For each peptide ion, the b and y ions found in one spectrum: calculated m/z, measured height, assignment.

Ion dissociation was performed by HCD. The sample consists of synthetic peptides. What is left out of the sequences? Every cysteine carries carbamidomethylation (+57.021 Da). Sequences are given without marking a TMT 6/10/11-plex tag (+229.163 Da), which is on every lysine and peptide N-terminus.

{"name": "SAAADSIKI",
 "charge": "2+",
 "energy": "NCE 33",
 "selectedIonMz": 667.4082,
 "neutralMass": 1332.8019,
 "mz": [317.202, 388.239, 459.276, 489.360, 530.314, 601.861, 645.341, 689.476, 732.373, 804.503, 845.457, 875.540, 946.577, 1017.614],
 "intensity": [26, 25, 33, 33, 18, 82, 100, 81, 13, 16, 19, 20, 17, 15],
 "annotation": ["b1", "b2", "b3", "y2", "b4", "b8 2+", "b5", "y4", "b6", "y5", "b7", "y6", "y7", "y8"]}

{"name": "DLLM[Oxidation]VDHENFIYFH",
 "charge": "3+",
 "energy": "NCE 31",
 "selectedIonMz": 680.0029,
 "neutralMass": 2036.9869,
 "mz": [156.077, 303.145, 345.197, 458.281, 466.208, 535.281, 553.756, 571.365, 579.293, 599.802, 656.824, 718.401, 726.361, 730.358, 786.900, 817.469, 840.404, 868.432, 932.496, 941.966, 969.446],
 "intensity": [100, 28, 2, 5, 12, 9, 14, 9, 5, 19, 28, 7, 2, 63, 47, 2, 7, 35, 9, 9, 7],
 "annotation": ["y1", "y2", "b1", "b2", "y3", "b7 2+", "y8 2+", "b3", "y4", "b8 2+", "b9 2+", "b4", "y5", "b10 2+", "b11 2+", "b5", "y6", "b12 2+", "b6", "b13 2+", "y7"]}

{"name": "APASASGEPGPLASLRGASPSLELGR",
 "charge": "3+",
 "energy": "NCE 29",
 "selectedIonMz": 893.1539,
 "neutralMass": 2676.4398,
 "mz": [175.119, 301.207, 345.224, 627.366, 771.436, 846.468, 889.500, 900.462, 982.532, 986.527, 1026.048, 1054.537, 1061.566, 1105.082, 1140.601, 1167.119, 1189.127, 1252.171],
 "intensity": [11, 53, 16, 5, 11, 5, 68, 42, 5, 11, 11, 5, 5, 11, 5, 16, 100, 5],
 "annotation": ["y1", "b1", "y3", "b5", "y7", "b16 2+", "y18 2+", "b8", "y20 2+", "y10", "y21 2+", "b10", "y22 2+", "y23 2+", "y24 2+", "b23 2+", "y25 2+", "b25 2+"]}

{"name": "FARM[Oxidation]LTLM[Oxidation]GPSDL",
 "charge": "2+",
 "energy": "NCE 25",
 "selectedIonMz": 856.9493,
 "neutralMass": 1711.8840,
 "mz": [377.239, 431.214, 448.276, 488.235, 539.818, 613.335, 635.271, 641.846, 733.888, 748.355, 791.402, 864.496, 965.544, 1078.628, 1225.663, 1265.623, 1282.685],
 "intensity": [6, 13, 3, 21, 3, 8, 11, 6, 14, 5, 100, 5, 5, 9, 6, 2, 3],
 "annotation": ["b1", "y4", "b2", "y5", "b7 2+", "b8 2+", "y6", "b9 2+", "b11 2+", "y7", "b12 2+", "b5", "b6", "b7", "b8", "y11", "b9"]}

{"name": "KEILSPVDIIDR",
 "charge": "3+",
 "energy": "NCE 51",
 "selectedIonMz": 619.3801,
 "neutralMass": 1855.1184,
 "mz": [175.119, 290.146, 294.218, 358.739, 403.230, 415.281, 471.823, 515.339, 516.314, 563.865, 587.428, 613.400, 631.341, 670.913, 716.471, 730.409, 827.462, 829.555, 942.639, 1027.578, 1029.671, 1140.662, 1269.705],
 "intensity": [94, 8, 15, 100, 7, 36, 19, 19, 44, 2, 12, 1, 10, 5, 17, 4, 7, 7, 4, 2, 2, 1, 1],
 "annotation": ["y1", "y2", "b1 2+", "b2 2+", "y3", "b3 2+", "b4 2+", "b5 2+", "y4", "b6 2+", "b1", "b7 2+", "y5", "b8 2+", "b2", "y6", "y7", "b3", "b4", "y9", "b5", "y10", "y11"]}

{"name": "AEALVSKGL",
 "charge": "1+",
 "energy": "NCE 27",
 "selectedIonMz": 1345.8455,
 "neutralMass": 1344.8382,
 "mz": [430.250, 501.287, 546.381, 614.371, 633.413, 713.440, 732.482, 800.472, 845.566, 916.603, 1045.646, 1157.729, 1214.751],
 "intensity": [12, 10, 21, 32, 63, 83, 32, 23, 11, 30, 15, 100, 39],
 "annotation": ["b2", "b3", "y3", "b4", "y4", "b5", "y5", "b6", "y6", "y7", "y8", "b7", "b8"]}

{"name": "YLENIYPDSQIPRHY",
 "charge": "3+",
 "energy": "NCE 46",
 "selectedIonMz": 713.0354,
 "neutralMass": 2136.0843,
 "mz": [182.081, 319.140, 393.234, 475.241, 506.318, 572.294, 635.360, 685.378, 749.403, 813.437, 862.487, 900.469, 1015.496, 1112.548],
 "intensity": [1, 34, 67, 3, 47, 24, 84, 6, 100, 3, 8, 16, 4, 9],
 "annotation": ["y1", "y2", "b1", "y3", "b2", "y4", "b3", "y5", "b4", "y6", "b5", "y7", "y8", "y9"]}

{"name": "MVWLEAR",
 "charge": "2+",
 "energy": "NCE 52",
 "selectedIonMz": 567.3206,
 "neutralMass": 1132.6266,
 "mz": [175.119, 246.156, 361.211, 375.199, 460.279, 488.283, 646.358, 674.362, 759.443, 773.430],
 "intensity": [76, 73, 100, 5, 80, 4, 21, 3, 3, 1],
 "annotation": ["y1", "y2", "b1", "y3", "b2", "y4", "b3", "y5", "b4", "y6"]}

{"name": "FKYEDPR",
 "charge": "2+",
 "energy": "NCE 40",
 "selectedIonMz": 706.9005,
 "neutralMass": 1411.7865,
 "mz": [175.119, 272.172, 377.239, 571.318, 734.497, 897.560, 1026.602, 1141.629],
 "intensity": [30, 100, 2, 2, 6, 3, 5, 22],
 "annotation": ["y1", "y2", "b1", "b5 2+", "b2", "b3", "b4", "b5"]}

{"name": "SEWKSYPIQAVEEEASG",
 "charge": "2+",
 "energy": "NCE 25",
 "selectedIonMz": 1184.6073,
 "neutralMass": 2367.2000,
 "mz": [446.245, 621.236, 632.324, 720.305, 725.411, 789.440, 791.342, 824.959, 874.493, 919.400, 939.014, 1003.535, 1068.057, 1076.614, 1103.575, 1129.537, 1147.091, 1239.677, 1449.814, 1577.873, 1648.910],
 "intensity": [8, 2, 3, 4, 4, 15, 3, 22, 39, 5, 41, 38, 82, 8, 100, 14, 53, 27, 8, 5, 3],
 "annotation": ["b2", "y6", "b3", "y7", "b8 2+", "b9 2+", "y8", "b10 2+", "b11 2+", "y9", "b12 2+", "b13 2+", "b14 2+", "b5", "b15 2+", "y11", "b16 2+", "b6", "b8", "b9", "b10"]}

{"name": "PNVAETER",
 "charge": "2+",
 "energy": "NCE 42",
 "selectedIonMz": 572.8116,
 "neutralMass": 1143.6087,
 "mz": [175.119, 304.162, 405.209, 441.266, 534.252, 540.334, 605.289, 611.371, 704.357, 740.414, 818.400, 841.462, 970.504],
 "intensity": [100, 6, 35, 32, 9, 43, 15, 33, 7, 52, 9, 15, 25],
 "annotation": ["y1", "y2", "y3", "b2", "y4", "b3", "y5", "b4", "y6", "b5", "y7", "b6", "b7"]}

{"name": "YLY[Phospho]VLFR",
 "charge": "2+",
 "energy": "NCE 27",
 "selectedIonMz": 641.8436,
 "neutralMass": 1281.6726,
 "mz": [175.119, 322.187, 393.234, 435.271, 506.318, 534.340, 749.347, 777.370, 848.416, 890.454, 961.500, 1108.568],
 "intensity": [100, 52, 33, 6, 10, 5, 11, 9, 23, 21, 48, 37],
 "annotation": ["y1", "y2", "b1", "y3", "b2", "y4", "b3", "y5", "b4", "y6", "b5", "b6"]}

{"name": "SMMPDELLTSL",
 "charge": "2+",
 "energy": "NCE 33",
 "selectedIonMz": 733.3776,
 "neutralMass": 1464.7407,
 "mz": [132.102, 219.134, 320.182, 433.266, 448.243, 579.283, 791.363, 920.406, 1033.490, 1146.574, 1247.621],
 "intensity": [5, 15, 8, 2, 6, 44, 19, 100, 64, 22, 2],
 "annotation": ["y1", "y2", "y3", "y4", "b2", "b3", "b5", "b6", "b7", "b8", "b9"]}